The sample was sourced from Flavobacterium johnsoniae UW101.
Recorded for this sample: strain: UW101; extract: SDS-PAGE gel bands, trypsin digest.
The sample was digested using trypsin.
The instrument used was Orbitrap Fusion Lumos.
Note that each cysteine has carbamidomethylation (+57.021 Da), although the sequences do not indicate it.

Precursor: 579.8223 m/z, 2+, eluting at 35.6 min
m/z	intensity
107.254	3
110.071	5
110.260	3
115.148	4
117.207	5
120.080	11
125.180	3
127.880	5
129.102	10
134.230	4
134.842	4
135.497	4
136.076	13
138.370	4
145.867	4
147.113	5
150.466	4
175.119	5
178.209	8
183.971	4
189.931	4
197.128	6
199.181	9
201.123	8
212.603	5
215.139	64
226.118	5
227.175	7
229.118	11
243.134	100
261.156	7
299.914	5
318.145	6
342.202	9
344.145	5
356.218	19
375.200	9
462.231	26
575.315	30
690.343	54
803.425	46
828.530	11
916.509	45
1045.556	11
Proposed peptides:
- LEILDLSNNK, probability 0.99
Modified residues: none
Molecular formula: C50H87N13O18
Calculated mass: 1157.6292 Da
Backbone bonds with an ion: 9 of 9
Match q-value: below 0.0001
Neutral mass: 1157.630 Da
What each peak is:
b2 243.134
a2 215.139
y6 690.343
y7 803.425
y8 916.509
y5 575.315
y4 462.231
b3 356.218
int(LD) 229.118
y9 1045.556
y1-H2O 129.102
int(IL-CO) 199.181
int(ILD) 342.202
y3 375.200
int(LS) 201.123
int(IL) 227.175
y2 261.156
y1 147.113